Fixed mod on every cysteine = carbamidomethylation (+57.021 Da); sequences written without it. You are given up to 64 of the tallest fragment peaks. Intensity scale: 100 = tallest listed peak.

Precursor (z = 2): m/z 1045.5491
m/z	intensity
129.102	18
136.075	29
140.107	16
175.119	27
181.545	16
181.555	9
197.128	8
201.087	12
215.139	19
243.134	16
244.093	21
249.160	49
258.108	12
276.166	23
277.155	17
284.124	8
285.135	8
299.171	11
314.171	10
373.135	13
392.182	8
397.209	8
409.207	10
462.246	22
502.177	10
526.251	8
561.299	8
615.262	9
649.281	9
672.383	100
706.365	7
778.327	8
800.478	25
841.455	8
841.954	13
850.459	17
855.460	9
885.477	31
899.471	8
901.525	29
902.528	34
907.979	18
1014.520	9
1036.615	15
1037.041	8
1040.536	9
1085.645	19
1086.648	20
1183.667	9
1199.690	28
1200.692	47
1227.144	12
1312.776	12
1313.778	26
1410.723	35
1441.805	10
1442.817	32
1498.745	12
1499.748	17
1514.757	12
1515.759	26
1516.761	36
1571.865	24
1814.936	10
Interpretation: YIDQEELNK[Propionyl]TKPIWTR (90%)
Mods: propionylation on K9
Formula: C95H148N24O29
Explained intensity: 62%
Bond coverage: 13 of 15
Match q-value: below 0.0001
Observed mass: 2089.084 Da
Marked peaks: 175.119 y1+, 276.166 y2+, 462.246 y3+, 672.383 y5+, 800.478 y6+, 901.525 y7+, 1085.645 y8+, 1199.690 y9+, 1312.776 y10+, 1441.805 y11+, 277.155 b2+, 392.182 b3+, 649.281 b5+, 778.327 b6+, 1515.759 b12+, 1814.936 b14+, 907.979 b14++, 841.455 y13-NH3++, 1498.745 b12-NH3+, 249.160 a2+, 1037.041 p-NH3++, 215.139 int(EL-CO), 243.134 int(EL), 244.093 int(DQ), 258.108 int(QE), 299.171 int(NK[Propionyl]), 373.135 int(DQE), 502.177 int(DQEE), 136.075 imm Y, 841.954 y13-NH3++ isotope, 902.528 y7+ isotope, 1086.648 y8+ isotope, 1499.748 b12-NH3+ isotope, 1516.761 b12+ isotope

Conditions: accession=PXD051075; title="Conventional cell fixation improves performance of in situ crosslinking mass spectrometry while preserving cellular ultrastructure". Species listed for the study: Escherichia coli and Homo sapiens. Experimental condition: strain: A549; material: cells; treatment: 4% formaldehyde fixation; dose: 1 mM labeling reagent; time: 30 min labeling; medium: Ham's F-12K with 10% FBS. Cleavage enzyme: trypsin. The instrument was Orbitrap Eclipse, and the fragmentation method was HCD.